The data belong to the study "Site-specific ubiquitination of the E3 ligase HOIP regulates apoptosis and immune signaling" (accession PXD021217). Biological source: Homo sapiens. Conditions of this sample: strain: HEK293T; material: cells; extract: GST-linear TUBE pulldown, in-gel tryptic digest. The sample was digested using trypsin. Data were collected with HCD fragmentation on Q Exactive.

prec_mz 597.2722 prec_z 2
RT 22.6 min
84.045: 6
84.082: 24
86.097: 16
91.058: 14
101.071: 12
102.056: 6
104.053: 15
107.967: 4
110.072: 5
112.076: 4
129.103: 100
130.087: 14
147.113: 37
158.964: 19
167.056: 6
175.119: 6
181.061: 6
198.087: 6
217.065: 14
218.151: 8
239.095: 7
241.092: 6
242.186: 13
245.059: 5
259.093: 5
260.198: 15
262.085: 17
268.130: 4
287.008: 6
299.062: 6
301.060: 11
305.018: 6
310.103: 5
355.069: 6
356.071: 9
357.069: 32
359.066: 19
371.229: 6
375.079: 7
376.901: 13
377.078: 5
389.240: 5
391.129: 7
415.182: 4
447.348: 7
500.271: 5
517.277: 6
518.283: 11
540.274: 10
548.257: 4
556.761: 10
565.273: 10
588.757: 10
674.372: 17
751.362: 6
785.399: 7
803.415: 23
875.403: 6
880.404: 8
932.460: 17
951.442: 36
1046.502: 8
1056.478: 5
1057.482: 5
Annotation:
mz,ion
84.045,immonium E-H2O
84.082,immonium K-NH3
86.097,immonium L/I
102.056,immonium E
104.053,immonium M
129.103,y1-H2O+
130.087,y1-NH3+
147.113,y1+
198.087,b2-CH4SO+
242.186,y2-H2O+
245.059,b2-NH3+
260.198,y2+
262.085,b2+
371.229,y3-H2O+
389.240,y3+
391.129,b3+
415.182,int EEK(fo)
500.271,y4-H2O+
518.283,y4+
565.273,p-CH4SO++
588.757,p-NH3++
674.372,y5+
785.399,y6-H2O+
803.415,y6+
932.460,y7+
1046.502,y8+
Suggested sequence: M(ox)NEEK(fo)EELK (fairly confident)
Elemental formula: C48H80N12O21S
Share of listed intensity explained: 54%
Bonds covered: 8 of 8
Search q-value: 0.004
Protein: TNFAIP3-interacting protein 1 (TNIP1, Q15025)
Position in protein: 483-491
Protein's organism: Homo sapiens
Neutral mass: 1192.530 Da
Residues whose order the peaks leave open: none